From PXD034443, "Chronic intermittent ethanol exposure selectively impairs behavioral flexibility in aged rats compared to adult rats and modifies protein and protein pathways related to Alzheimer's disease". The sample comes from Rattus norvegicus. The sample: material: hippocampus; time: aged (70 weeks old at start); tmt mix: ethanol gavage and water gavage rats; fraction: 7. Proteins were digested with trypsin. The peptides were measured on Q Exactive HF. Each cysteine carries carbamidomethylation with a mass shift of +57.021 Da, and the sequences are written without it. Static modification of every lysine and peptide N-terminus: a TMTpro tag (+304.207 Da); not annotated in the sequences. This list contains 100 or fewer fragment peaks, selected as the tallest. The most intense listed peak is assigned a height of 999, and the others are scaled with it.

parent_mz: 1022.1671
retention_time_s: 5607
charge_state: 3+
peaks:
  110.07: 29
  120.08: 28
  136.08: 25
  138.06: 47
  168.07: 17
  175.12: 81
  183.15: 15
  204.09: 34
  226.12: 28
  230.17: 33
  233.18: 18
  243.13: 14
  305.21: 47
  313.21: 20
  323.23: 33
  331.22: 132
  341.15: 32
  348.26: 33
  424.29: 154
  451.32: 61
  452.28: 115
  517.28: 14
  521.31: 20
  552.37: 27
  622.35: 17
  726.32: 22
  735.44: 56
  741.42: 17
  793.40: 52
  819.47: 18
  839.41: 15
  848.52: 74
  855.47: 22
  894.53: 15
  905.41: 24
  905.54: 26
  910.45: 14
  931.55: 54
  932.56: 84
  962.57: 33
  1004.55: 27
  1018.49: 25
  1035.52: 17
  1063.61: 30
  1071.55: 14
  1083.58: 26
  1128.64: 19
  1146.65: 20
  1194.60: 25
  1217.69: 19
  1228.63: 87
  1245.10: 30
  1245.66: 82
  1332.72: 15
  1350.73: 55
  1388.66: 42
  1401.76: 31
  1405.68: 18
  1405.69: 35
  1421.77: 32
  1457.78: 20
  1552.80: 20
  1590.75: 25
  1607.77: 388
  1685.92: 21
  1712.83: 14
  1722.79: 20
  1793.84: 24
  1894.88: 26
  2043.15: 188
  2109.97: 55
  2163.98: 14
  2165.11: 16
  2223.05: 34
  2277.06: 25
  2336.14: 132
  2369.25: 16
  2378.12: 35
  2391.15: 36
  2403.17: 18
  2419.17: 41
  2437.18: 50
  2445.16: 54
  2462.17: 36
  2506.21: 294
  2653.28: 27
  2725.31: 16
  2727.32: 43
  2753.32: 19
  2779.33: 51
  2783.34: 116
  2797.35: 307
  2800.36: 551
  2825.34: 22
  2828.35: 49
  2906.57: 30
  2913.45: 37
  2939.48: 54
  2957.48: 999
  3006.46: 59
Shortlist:
* FCTLLGGTTADAM[Oxidation]CPILEFEADRR: 90%
Modifications: oxidation on M13
Calculated mass: 3063.4789 Da
Mass error: +0.2 ppm
Intensity explained: 16%
Bond coverage: 10 of 23
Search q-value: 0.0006
From protein: ATPase H+ transporting V0 subunit D1 (Atp6v0d1, F7FFW7)
Location: 258-281
Species: Rattus norvegicus
Neutral mass: 3063.479 Da
Order not fixed by the main ion series: C2-T9, A10-M13, P15-I16, L17-E18, A21-D22
Ions assigned: 120.08: F immonium, 175.12: y1, 305.21: tag ion, 313.21: y2-H2O, 331.22: y2, 424.29: a1, 452.28: b1, 517.28: y4, 793.40: y6, 905.41: y15(2+), 1018.49: y8-NH3, 1035.52: y8, 1228.63: y10-NH3, 1245.66: y10, 1388.66: y11-NH3, 1405.69: y11, 2419.17: b19